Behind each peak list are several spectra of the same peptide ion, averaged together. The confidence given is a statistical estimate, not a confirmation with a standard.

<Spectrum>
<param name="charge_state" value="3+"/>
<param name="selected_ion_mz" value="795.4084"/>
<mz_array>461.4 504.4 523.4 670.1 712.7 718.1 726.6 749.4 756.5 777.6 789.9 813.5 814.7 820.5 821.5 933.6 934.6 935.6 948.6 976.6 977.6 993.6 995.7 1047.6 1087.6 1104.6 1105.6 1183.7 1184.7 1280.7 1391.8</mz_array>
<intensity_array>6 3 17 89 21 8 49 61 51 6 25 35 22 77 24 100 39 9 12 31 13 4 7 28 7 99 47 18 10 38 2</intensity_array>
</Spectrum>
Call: RVVSQADGYQPHLIAPEQGYR
Confidence: confident, 99%
Intensity explained: 87%
Bond coverage: 11 of 20
Order not fixed by the main ion series: R1-D7, P16-E17, G19-R21
Interpreted peaks: 523.4 = y4; 670.1 = b12²⁺; 726.6 = b13²⁺; 749.4 = y6; 756.5 = b7; 777.6 = y13-H2O²⁺; 789.9 = precursor-H2O³⁺; 813.5 = b8; 814.7 = b8+i; 820.5 = y7; 821.5 = y7+i; 933.6 = y8; 934.6 = y8+i; 948.6 = a9; 976.6 = b9; 977.6 = b9+i; 995.7 = b18²⁺; 1087.6 = b10-NH3; 1104.6 = b10; 1183.7 = y10; 1184.7 = y10+i; 1280.7 = y11; 1391.8 = y12-NH3

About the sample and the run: Sample organism: Zea mays. Peptides were fragmented with HCD. The fragment scans are low resolution (about ±0.5 m/z).